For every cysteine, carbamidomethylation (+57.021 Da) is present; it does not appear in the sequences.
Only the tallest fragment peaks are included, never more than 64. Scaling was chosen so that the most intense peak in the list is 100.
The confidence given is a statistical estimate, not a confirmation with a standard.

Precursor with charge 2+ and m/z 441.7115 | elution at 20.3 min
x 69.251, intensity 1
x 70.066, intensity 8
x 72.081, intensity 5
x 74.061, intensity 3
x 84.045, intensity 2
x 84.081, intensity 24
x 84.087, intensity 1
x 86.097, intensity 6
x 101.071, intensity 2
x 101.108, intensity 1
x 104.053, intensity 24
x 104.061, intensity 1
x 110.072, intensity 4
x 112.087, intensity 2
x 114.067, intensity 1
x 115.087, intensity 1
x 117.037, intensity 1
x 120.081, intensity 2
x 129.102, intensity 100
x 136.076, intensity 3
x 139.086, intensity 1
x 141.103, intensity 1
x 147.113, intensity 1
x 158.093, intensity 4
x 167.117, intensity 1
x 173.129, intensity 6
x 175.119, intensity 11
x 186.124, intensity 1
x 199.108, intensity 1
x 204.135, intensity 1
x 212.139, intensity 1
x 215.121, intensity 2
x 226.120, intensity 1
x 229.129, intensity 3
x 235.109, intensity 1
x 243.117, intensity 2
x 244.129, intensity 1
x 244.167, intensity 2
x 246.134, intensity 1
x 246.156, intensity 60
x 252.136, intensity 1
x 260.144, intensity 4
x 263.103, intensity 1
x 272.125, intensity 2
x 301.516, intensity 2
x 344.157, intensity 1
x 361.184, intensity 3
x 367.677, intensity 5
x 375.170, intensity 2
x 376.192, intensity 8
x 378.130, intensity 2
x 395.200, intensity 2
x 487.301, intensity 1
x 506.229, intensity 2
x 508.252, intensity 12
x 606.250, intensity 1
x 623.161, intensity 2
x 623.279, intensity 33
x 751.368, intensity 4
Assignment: MKDFDAR
Conf.: 99%
PTMs: none; Mass error: +2.2 ppm; Protein's organism: Streptomyces peucetius; Measured neutral mass: 881.408 Da
Fragment matches:
246.156	y2
623.279	y5
104.053	immonium M
84.081	immonium K-NH3
508.252	y4
175.119	y1
376.192	y6²⁺
367.677	y6-NH3²⁺
751.368	y6
260.144	b2
158.093	y1-NH3
361.184	y3
229.129	y2-NH3
243.117	b2-NH3
375.170	b3
378.130	internal-DFD
506.229	internal-KDFD
120.081	immonium F
112.087	immonium R-NH3
235.109	internal-DF-CO
244.129	internal-KD
606.250	y5-NH3
101.108	immonium K
263.103	internal-DF
344.157	y3-NH3

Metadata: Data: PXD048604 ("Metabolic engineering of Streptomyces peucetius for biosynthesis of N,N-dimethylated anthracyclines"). The sample under study is from Streptomyces peucetius subsp. caesius. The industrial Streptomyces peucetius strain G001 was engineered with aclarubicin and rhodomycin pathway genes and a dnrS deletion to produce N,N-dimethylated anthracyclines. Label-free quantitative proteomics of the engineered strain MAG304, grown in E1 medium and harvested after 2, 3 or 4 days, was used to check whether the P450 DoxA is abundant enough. Digestion: trypsin. Instrument = Q Exactive HF; fragmentation = HCD.